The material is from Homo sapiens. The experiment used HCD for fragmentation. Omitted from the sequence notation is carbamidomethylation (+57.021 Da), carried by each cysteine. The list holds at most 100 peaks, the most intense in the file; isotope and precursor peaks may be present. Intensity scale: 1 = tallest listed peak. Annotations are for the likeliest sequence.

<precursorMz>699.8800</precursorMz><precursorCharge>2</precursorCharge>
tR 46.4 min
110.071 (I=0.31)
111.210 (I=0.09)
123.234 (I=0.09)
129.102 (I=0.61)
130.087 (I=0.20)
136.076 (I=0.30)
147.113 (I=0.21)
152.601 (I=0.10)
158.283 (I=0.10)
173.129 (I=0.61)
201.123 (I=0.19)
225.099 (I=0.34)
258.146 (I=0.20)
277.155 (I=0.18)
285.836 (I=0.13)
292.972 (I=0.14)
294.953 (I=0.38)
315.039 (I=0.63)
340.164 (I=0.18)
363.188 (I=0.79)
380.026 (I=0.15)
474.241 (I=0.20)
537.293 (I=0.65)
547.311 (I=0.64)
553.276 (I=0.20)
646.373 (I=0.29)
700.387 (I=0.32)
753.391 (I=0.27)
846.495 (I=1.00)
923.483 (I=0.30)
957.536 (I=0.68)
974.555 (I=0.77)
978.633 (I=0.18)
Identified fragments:
y1 +K 147.11
y3 +SE 363.19
y5 +AL 547.31
y6 +V 646.37
y8 +SL 846.50
y9 +Q 974.56
b2 +SL 201.12
b5 +SHQ 553.28
b7 +SL 753.39
y1-H2O 129.10
y1-NH3 130.09
y2-H2O 258.15
y9-NH3 957.54
a2 173.13
internal SH 225.10
immonium H 110.07
Leading candidate: SLSHQSLVALSEK [very strong]
Formula: C60H103N17O21 | Theoretical neutral mass: 1397.7514 Da | Precursor mass error: -4.3 ppm | Explained intensity: 64% | Observed mass: 1397.745 Da | Stretches of unproven order: S1-L2, S3-H4, S6-L7, A9-L10, S11-E12